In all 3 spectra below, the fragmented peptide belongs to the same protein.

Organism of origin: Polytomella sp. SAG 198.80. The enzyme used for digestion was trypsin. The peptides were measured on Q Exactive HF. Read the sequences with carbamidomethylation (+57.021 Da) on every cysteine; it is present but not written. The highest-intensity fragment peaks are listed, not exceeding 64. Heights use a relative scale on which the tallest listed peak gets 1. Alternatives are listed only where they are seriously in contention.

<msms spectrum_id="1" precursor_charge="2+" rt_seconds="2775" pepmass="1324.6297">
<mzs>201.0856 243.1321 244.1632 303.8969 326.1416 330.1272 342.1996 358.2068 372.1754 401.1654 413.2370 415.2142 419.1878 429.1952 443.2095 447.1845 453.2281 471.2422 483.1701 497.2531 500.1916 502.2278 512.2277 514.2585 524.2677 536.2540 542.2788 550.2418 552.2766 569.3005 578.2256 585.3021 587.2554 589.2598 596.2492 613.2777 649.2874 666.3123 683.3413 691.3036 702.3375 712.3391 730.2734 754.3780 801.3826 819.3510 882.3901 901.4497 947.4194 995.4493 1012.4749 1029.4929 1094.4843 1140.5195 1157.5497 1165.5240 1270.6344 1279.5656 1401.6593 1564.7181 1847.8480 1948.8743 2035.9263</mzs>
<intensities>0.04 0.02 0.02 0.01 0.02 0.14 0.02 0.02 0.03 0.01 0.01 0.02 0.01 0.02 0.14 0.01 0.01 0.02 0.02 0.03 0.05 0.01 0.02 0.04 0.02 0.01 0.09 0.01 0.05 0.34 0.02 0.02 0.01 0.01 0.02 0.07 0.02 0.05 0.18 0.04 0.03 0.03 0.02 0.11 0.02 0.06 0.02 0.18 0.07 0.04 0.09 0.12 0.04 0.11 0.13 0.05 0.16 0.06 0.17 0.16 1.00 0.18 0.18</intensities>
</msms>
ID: AEELVASTPDAYMLQQFANPNNPK
Match probability: 99%
Annotated peaks: 201.0856 = b2+, 243.1321 = internal EL, 244.1632 = y2+, 326.1416 = internal NPN, 330.1272 = b3+, 342.1996 = internal ELV, 358.2068 = y3+, 372.1754 = internal EEL, 401.1654 = internal STPD, 413.2370 = internal ELVA, 415.2142 = a4+, 443.2095 = b4+, 447.1845 = internal PDAY, 471.2422 = internal EELV, 524.2677 = b5-H2O+, 542.2788 = b5+, 552.2766 = y5-NH3+, 569.3005 = y5+, 578.2256 = internal PDAYM, 666.3123 = y6-NH3+, 683.3413 = y6+, 691.3036 = internal PDAYML, 754.3780 = y7+, 801.3826 = b8+, 901.4497 = y8+, 995.4493 = b10-H2O+, 1012.4749 = y9-NH3+, 1029.4929 = y9+, 1140.5195 = y10-NH3+, 1157.5497 = y10+, 1270.6344 = y11+, 1847.8480 = y16+, 1948.8743 = b18-NH3+, 2035.9263 = y18+

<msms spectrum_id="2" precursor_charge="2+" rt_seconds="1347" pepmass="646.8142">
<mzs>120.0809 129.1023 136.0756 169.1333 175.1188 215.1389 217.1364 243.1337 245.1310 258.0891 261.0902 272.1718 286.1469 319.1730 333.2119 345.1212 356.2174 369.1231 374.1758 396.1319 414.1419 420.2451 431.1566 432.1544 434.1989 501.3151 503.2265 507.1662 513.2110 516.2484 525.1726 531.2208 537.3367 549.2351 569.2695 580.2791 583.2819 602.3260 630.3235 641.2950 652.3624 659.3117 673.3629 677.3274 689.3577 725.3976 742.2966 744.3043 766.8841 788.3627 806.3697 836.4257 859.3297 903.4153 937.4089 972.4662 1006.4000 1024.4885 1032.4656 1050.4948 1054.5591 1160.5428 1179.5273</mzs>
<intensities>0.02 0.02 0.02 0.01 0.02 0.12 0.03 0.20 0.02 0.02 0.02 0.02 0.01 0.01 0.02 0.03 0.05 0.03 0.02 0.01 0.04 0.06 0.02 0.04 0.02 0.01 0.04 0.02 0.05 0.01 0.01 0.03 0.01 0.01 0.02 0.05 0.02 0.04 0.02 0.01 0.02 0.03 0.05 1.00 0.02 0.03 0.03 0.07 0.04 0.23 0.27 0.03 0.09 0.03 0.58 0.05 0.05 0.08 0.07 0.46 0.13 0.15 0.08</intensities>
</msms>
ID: LEIMEPCSSVK
Match probability: 99%
Annotated peaks: 129.1023 = y1-H2O+, 215.1389 = a2+, 217.1364 = internal IM-CO, 243.1337 = b2+, 245.1310 = internal IM, 258.0891 = internal PC, 261.0902 = internal ME, 333.2119 = y3+, 345.1212 = internal PCS, 356.2174 = b3+, 374.1758 = internal EIM, 420.2451 = y4+, 432.1544 = internal PCSS, 531.2208 = internal PCSSV, 580.2791 = y5+, 659.3117 = y6-H2O+, 677.3274 = y6+, 788.3627 = y7-H2O+, 806.3697 = y7+, 937.4089 = y8+, 1050.4948 = y9+, 1179.5273 = y10+

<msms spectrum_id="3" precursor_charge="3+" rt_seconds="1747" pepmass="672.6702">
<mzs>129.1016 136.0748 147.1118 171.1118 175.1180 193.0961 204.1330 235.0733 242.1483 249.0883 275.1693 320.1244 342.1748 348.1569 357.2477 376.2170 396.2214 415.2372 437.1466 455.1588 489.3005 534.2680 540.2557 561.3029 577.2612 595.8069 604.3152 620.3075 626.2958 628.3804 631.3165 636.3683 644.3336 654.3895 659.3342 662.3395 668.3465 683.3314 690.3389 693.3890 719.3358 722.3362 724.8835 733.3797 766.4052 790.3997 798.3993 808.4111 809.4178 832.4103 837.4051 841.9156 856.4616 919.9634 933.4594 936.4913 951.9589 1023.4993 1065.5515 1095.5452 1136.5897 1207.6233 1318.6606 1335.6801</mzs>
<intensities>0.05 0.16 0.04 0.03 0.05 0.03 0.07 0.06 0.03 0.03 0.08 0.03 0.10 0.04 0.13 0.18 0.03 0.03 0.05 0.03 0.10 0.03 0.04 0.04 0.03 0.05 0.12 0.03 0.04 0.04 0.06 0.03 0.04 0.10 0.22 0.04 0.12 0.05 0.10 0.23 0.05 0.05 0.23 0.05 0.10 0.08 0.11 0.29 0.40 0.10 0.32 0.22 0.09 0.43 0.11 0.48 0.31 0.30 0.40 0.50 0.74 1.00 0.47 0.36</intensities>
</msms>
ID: IGYSM(ox)IQAAEKDGFITAGK
Match probability: 99%
Annotated peaks: 129.1016 = y1-H2O+, 136.0748 = immonium Y, 147.1118 = y1+, 171.1118 = b2+, 204.1330 = y2+, 235.0733 = internal SM(ox), 242.1483 = internal IQ, 275.1693 = y3+, 320.1244 = internal DGF, 348.1569 = internal SM(ox)I, 376.2170 = y4+, 455.1588 = internal GYSM(ox), 489.3005 = y5+, 595.8069 = y12-NH3++, 604.3152 = y12++, 636.3683 = y6+, 659.3342 = y13-H2O++, 668.3465 = y13++, 693.3890 = y7+, 724.8835 = y14++, 766.4052 = y15-CH4SO++, 790.3997 = y8-H2O+, 798.3993 = y15++, 808.4111 = y8+, 841.9156 = y16++, 919.9634 = y18-CH4SO++, 951.9589 = y18++, 1065.5515 = y10+, 1136.5897 = y11+, 1207.6233 = y12+, 1318.6606 = y13-NH3+, 1335.6801 = y13+

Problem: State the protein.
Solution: Cysteine synthase (A6XGU9, Polytomella parva).

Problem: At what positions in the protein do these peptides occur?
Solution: LEIMEPCSSVK (47-57), IGYSMIQAAEKDGFITAGK (60-78), AEELVASTPDAYMLQQFANPNNPK (143-166).

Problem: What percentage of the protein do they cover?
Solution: 27% of the protein: 54 of 203 residues.